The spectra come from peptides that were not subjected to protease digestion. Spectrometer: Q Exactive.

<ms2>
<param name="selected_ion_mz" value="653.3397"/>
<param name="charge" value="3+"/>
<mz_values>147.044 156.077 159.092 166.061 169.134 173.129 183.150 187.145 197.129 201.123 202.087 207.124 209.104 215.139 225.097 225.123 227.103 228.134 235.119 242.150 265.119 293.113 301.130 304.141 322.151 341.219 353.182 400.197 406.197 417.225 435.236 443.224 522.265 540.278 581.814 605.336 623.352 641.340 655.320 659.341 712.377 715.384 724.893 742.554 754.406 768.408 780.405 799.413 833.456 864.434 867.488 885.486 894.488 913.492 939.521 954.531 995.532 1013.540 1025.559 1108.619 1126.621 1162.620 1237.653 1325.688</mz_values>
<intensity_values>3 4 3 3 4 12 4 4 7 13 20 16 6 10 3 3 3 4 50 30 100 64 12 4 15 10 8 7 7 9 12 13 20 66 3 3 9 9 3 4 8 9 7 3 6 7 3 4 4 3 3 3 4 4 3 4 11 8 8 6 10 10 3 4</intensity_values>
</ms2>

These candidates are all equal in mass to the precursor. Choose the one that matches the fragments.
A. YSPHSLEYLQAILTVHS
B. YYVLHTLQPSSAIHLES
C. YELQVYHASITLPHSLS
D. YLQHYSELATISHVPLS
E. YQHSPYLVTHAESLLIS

(C)
Looking at matched b and y ions, we get 1 for A, 0 for B, 12 for C, 0 for D and 1 for E.

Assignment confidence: almost certain
Fragment assignments: {"internal IT-CO": 187.145, "internal IT-H2O": 197.129, "y2-H2O+": 201.123, "internal PH-CO": 207.124, "internal HA": 209.104, "internal IT": 215.139, "internal HS": 225.097, "internal QV": 228.134, "internal PH": 235.119, "internal LQ": 242.150, "a2+": 265.119, "b2+": 293.113, "internal YH": 301.130, "internal PHS-H2O": 304.141, "internal PHS": 322.151, "internal LQV": 341.219, "internal VYH": 400.197, "b3+": 406.197, "internal LPHS": 435.236, "y4+": 443.224, "y5-H2O+": 522.265, "y5+": 540.278, "y11++": 581.814, "y7+": 754.406, "y14-NH3++": 768.408, "y15++": 833.456, "y8+": 867.488, "y9+": 954.531, "y10+": 1025.559, "y11+": 1162.620, "y12+": 1325.688}